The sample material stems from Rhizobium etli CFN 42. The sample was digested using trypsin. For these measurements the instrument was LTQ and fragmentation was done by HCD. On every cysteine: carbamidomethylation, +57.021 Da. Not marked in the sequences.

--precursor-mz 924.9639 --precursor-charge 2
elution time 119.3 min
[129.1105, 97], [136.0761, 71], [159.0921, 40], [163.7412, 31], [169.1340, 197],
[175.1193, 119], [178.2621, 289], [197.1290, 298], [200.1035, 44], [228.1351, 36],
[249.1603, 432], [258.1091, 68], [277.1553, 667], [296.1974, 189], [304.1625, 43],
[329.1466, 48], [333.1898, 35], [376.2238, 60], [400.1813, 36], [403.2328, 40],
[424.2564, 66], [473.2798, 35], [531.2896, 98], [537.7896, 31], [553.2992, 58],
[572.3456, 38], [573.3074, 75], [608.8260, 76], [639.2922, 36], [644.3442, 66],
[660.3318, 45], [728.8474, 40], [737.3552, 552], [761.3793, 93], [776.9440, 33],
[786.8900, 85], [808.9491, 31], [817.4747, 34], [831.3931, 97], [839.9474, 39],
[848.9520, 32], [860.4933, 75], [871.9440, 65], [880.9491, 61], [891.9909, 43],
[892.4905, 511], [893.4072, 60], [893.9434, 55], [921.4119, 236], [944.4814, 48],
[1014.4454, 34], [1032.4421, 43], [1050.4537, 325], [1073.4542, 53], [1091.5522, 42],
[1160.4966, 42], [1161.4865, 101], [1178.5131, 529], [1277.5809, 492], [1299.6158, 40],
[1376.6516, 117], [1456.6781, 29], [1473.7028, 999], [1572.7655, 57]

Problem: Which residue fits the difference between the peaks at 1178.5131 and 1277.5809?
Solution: gap=99.0678; residue=valine (V); residue mass=99.0684

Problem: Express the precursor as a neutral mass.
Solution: Computed: 1847.913 Da. Method: (m/z − 1.00728) × 2.

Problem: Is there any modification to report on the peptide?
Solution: No modifications to list.

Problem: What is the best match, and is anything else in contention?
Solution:
1. IYVPVVQECTEGAVER: confident

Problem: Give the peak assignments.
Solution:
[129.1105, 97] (unassigned), [136.0761, 71] (immonium Y), [159.0921, 40] (unassigned), [163.7412, 31] (unassigned), [169.1340, 197] (internal VP-CO),
[175.1193, 119] (y1), [178.2621, 289] (unassigned), [197.1290, 298] (internal VP), [200.1035, 44] (unassigned), [228.1351, 36] (internal VQ),
[249.1603, 432] (a2), [258.1091, 68] (internal QE), [277.1553, 667] (b2), [296.1974, 189] (internal VPV), [304.1625, 43] (y2),
[329.1466, 48] (unassigned), [333.1898, 35] (unassigned), [376.2238, 60] (b3), [400.1813, 36] (unassigned), [403.2328, 40] (y3),
[424.2564, 66] (internal PVVQ), [473.2798, 35] (b4), [531.2896, 98] (y5), [537.7896, 31] (unassigned), [553.2992, 58] (internal PVVQE),
[572.3456, 38] (b5), [573.3074, 75] (unassigned), [608.8260, 76] (unassigned), [639.2922, 36] (y11 2+), [644.3442, 66] (unassigned),
[660.3318, 45] (y6), [728.8474, 40] (y13-NH3 2+), [737.3552, 552] (y13 2+), [761.3793, 93] (y7), [776.9440, 33] (unassigned),
[786.8900, 85] (y14 2+), [808.9491, 31] (unassigned), [817.4747, 34] (unassigned), [831.3931, 97] (unassigned), [839.9474, 39] (unassigned),
[848.9520, 32] (unassigned), [860.4933, 75] (unassigned), [871.9440, 65] (unassigned), [880.9491, 61] (unassigned), [891.9909, 43] (unassigned),
[892.4905, 511] (unassigned), [893.4072, 60] (unassigned), [893.9434, 55] (unassigned), [921.4119, 236] (y8), [944.4814, 48] (unassigned),
[1014.4454, 34] (unassigned), [1032.4421, 43] (y9-H2O), [1050.4537, 325] (y9), [1073.4542, 53] (unassigned), [1091.5522, 42] (unassigned),
[1160.4966, 42] (y10-H2O), [1161.4865, 101] (y10-NH3), [1178.5131, 529] (y10), [1277.5809, 492] (y11), [1299.6158, 40] (unassigned),
[1376.6516, 117] (y12), [1456.6781, 29] (y13-NH3), [1473.7028, 999] (y13), [1572.7655, 57] (y14)

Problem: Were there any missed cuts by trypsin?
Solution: The peptide contains none.

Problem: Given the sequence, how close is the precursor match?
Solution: Expected m/z 924.9617; deviation +2.4 ppm.

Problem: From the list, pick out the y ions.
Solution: y1, y2, y3, y5, y6, y7, y8, y9, y10, y11, y12, y13 and y14.